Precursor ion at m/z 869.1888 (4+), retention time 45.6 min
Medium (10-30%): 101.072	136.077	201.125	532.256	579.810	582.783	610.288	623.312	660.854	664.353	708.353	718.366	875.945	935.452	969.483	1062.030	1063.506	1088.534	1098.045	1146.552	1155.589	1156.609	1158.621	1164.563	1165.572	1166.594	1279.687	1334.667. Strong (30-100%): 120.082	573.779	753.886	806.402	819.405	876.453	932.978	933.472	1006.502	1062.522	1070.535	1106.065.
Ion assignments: [(660.854, "y11++"), (718.366, "y12++ +D"), (753.886, "y13++ +A"), (819.405, "y14++ +M"), (875.945, "y15++ +L"), (932.978, "y16++ +N"), (1006.502, "y17++ +F"), (1070.535, "y18++ +Q"), (1106.065, "y19++ +A"), (1155.589, "y20++ +V"), (610.288, "b5"), (806.402, "b7 +PV"), (935.452, "b8 +E"), (1063.506, "b9 +Q"), (532.256, "b9++"), (1164.563, "b10 +T"), (582.783, "b10++"), (1334.667, "b12 +VA"), (1062.030, "y18-NH3++"), (1146.552, "b10-H2O"), (573.779, "b10-H2O++"), (623.312, "b11-H2O++"), (201.125, "int TV"), (101.072, "Imm-Q"), (120.082, "Imm-F"), (136.077, "Imm-Y"), (876.453, "y15++ isotope"), (933.472, "y16++ isotope"), (1062.522, "y18-NH3++ isotope"), (1165.572, "b10 isotope")]
First choice: TEIHEPVEQTVAQFNLMADEVGRVEEIYAR
P(correct): 90%
Share of listed intensity explained: 88% | Cleavages seen: 14 of 29 | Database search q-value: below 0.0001 | From protein: Methyl-accepting chemotaxis protein (C3Y92_09005, A0A4P6HKB3) | Precursor neutral mass: 3472.726 Da

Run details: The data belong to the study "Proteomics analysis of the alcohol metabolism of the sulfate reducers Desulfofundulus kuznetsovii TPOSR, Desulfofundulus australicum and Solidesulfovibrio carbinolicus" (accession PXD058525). Sample conditions: material: cells; genotype: wild type; treatment: electron donor: ethanol; dose: 20 mM; medium: sulfate basal medium with cobalt and vitamin B12; time: mid-exponential phase. The protease here was trypsin. The instrument in this experiment was Orbitrap Exploris 480; ions were fragmented by HCD.